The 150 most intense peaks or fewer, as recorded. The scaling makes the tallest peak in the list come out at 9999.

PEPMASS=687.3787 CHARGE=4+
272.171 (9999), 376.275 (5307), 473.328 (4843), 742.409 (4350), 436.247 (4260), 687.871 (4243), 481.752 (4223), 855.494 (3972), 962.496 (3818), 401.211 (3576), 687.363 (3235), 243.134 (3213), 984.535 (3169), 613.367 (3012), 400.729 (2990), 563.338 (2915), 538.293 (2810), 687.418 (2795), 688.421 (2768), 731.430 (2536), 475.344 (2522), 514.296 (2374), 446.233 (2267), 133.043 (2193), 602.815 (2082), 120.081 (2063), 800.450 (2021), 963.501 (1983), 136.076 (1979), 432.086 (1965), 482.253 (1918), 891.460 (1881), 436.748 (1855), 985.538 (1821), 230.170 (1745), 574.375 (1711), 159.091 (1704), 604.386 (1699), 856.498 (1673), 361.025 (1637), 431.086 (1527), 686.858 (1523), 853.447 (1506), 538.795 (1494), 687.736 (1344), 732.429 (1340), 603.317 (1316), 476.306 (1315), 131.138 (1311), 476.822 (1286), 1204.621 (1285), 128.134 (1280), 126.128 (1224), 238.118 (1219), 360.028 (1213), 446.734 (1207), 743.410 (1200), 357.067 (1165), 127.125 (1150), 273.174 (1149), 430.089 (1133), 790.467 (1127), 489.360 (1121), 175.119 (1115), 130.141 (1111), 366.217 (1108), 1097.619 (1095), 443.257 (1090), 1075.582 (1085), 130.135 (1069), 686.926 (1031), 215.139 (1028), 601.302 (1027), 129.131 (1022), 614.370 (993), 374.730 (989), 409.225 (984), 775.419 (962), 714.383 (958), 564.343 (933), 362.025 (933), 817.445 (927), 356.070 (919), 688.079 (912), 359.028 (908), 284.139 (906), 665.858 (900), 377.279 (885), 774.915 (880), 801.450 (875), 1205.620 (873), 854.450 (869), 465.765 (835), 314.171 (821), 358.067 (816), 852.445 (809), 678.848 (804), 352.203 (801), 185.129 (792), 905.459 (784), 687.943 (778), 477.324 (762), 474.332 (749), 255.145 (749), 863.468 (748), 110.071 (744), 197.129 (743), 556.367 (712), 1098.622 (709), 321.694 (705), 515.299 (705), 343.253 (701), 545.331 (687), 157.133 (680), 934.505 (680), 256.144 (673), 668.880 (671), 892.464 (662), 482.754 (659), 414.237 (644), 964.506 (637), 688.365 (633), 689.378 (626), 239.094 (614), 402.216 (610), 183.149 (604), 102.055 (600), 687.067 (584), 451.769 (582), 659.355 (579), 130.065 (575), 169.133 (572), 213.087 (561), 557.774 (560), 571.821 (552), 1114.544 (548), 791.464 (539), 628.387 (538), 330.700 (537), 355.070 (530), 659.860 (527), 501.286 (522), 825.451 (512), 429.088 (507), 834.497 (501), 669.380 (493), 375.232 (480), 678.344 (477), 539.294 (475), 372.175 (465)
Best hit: [+229.1629]-IVNM[+15.9949]NIAAVDQSVENLWEVK[+229.1629]
Estimated confidence: 90%
Alternatives: n/a
Theoretical neutral mass: 2745.4777 Da | Precursor error: +2.9 ppm | Explained intensity: 15% | Cleavages seen: 7 of 19 | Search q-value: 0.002 | Species: Oceanidesulfovibrio marinus | Observed mass: 2745.486 Da | Order taken from the database: V2-N3, M4-N5, I6-L16
Fragment matches: y1 at 376.275, b7-NH3 at 984.535, y2 at 475.344, b7-NH3 iso1 at 985.538, tag ion at 230.170, Imm-W at 159.091, y3 at 604.386, tag reporter at 131.138, tag reporter at 128.134, tag reporter at 126.128, tag reporter at 127.125, y4 at 790.467, tag reporter at 130.141, tag reporter at 130.135, tag reporter at 129.131, b5 at 817.445, y1 iso1 at 377.279, b3 at 556.367, b1 at 343.253, Imm-E at 102.055, y4 iso1 at 791.464

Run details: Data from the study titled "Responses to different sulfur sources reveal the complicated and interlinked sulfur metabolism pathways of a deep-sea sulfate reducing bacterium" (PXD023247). The sample material stems from Oceanidesulfovibrio marinus. The sample: run type: fraction series; strain: CS1; material: cells. Proteins were proteolysed with trypsin. Fragmentation by HCD; spectra measured on Q Exactive Plus.